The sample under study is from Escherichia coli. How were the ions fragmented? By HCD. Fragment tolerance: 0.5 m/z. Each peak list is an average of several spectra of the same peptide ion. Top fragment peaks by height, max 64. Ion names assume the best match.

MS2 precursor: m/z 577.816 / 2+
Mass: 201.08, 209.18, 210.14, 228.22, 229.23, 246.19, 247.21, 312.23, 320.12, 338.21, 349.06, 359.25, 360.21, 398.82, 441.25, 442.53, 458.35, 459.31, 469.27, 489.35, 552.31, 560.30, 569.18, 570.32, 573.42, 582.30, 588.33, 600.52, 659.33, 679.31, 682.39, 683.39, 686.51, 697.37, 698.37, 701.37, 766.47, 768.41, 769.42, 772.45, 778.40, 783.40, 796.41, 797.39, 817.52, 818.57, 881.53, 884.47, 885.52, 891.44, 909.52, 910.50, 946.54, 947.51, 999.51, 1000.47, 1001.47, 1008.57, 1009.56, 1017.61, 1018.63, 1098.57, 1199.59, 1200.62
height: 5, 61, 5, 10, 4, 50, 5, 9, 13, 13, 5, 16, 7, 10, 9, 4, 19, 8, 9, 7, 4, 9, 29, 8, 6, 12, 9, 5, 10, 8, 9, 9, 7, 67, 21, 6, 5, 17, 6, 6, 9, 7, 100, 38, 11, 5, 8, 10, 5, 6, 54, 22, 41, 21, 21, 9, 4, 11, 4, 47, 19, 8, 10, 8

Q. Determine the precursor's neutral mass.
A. 1153.617 Da, calculated as (m/z − 1.00728) × 2.

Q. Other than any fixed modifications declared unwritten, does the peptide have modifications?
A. Modifications to report: none.

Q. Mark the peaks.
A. b2 209.18, y2-H2O 228.22, y2 246.19, b3-H2O 320.12, b3 338.21, y3 359.25, b7^2+ 398.82, a4 441.25, y4 458.35, y4 isotope 459.31, b4 469.27, precursor-H2O^2+ 569.18, y5 573.42, b5 582.30, b6-H2O 679.31, y6 686.51, b6 697.37, b6 isotope 698.37, a7 768.41, b7-H2O 778.40, b7 796.41, b7 isotope 797.39, y7 817.52, y7 isotope 818.57, a8 881.53, b8-H2O 891.44, b8 909.52, b8 isotope 910.50, y8 946.54, y8 isotope 947.51, y9-H2O 999.51, y9-H2O isotope 1000.47, b9 1008.57, b9 isotope 1009.56, y9 1017.61, y9 isotope 1018.63

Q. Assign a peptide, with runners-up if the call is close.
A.
1) HAEMLDVIVK (prob. 99%)